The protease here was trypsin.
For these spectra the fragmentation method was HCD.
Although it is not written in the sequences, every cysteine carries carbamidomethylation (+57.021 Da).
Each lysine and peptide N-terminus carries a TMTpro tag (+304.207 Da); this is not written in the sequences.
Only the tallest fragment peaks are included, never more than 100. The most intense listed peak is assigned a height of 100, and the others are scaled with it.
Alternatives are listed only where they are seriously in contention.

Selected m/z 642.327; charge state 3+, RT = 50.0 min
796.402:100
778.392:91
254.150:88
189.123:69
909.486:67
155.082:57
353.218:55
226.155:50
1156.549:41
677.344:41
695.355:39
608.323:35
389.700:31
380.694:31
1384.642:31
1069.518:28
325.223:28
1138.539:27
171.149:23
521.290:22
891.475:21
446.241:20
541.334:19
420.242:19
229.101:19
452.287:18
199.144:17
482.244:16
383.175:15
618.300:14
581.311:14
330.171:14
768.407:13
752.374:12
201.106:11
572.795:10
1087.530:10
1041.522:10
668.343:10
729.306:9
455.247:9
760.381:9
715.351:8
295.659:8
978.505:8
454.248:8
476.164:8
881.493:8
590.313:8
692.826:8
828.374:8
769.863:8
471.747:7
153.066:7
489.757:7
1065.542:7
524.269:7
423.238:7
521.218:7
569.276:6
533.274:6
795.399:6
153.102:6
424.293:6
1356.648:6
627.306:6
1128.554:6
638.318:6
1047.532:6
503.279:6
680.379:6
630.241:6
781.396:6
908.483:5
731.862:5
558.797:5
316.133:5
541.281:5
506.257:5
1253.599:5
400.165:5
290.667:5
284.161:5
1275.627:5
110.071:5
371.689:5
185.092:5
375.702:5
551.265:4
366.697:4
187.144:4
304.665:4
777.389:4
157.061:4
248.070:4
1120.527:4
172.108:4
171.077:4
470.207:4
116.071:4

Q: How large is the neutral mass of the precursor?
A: In daltons, 1923.959, from (m/z − 1.00728) × 3.

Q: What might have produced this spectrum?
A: DTSSTLCSPMPGVVVA
Assignment confidence: 0.99
Could also be: none in contention

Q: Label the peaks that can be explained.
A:
y2: 189.123
y6: 541.334
b1: 420.242
b2: 521.290
b3: 608.323
b4: 695.355
b5: 796.402
b6: 909.486
b7: 1069.518
b8: 1156.549
b9: 1253.599
b10: 1384.642
b2-H2O: 503.279
b3-H2O: 590.313
b4-H2O: 677.344
b5-H2O: 778.392
b6-H2O: 891.475
b8-H2O: 1138.539
a5: 768.407
a6: 881.493
a7: 1041.522
a8: 1128.554
a10: 1356.648
internal PG: 155.082
internal VV-CO: 171.149
internal SP: 185.092
internal VV: 199.144
internal PM-CO: 201.106
internal PM: 229.101
internal CS: 248.070
internal PGV: 254.150
internal SPM: 316.133
internal PGVV: 353.218
internal PMPG: 383.175
internal PGVVV: 452.287
internal CSPM: 476.164
internal PMPGV: 482.244
internal PMPGVV: 581.311

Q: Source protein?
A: Propionyl-CoA carboxylase alpha chain, mitochondrial (Pcca, Q91ZA3), residues 653 to 668.

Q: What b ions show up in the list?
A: b1, b2, b3, b4, b5, b6, b7, b8, b9 and b10.